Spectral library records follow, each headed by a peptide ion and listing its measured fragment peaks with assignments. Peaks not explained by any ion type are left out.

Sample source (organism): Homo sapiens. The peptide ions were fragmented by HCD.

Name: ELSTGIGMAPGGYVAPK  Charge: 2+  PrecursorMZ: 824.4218
1405.719 : 9 [y15]
1387.700 : 17 [y15-H2O]
1318.686 : 8 [y14]
1047.530 : 100 [y11]
990.507 : 18 [y10]
859.468 : 43 [y9]
788.430 : 90 [y8]
640.334 : 9 [b7-H2O]
545.272 : 24 [int PGGYVA]
488.236 : 8 [b5]
474.236 : 11 [int PGGYV]
470.224 : 15 [b5-H2O]
330.166 : 13 [b3]
315.203 : 11 [y3]
312.155 : 12 [b3-H2O]
244.166 : 22 [y2]
243.134 : 41 [b2]
215.139 : 26 [a2]
129.103 : 54 [y1-H2O]
Match probability: 0.99

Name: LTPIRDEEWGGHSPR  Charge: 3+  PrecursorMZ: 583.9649
818.895 : 13 [y14++]
796.385 : 6 [y7]
768.373 : 100 [y13++]
740.357 : 10 [int PIRDEE]
719.853 : 6 [y12++]
610.307 : 18 [y6]
553.286 : 6 [y5]
512.586 : 40 [y13+++]
398.698 : 7 [y7++]
390.186 : 3 [y7-NH3++]
359.204 : 6 [y3]
272.172 : 3 [y2]
215.140 : 29 [b2]
197.129 : 3 [b2-H2O]
187.145 : 23 [a2]
175.120 : 6 [y1]
159.092 : 9 [imm(W)]
110.072 : 6 [imm(H)]
Match probability: 0.99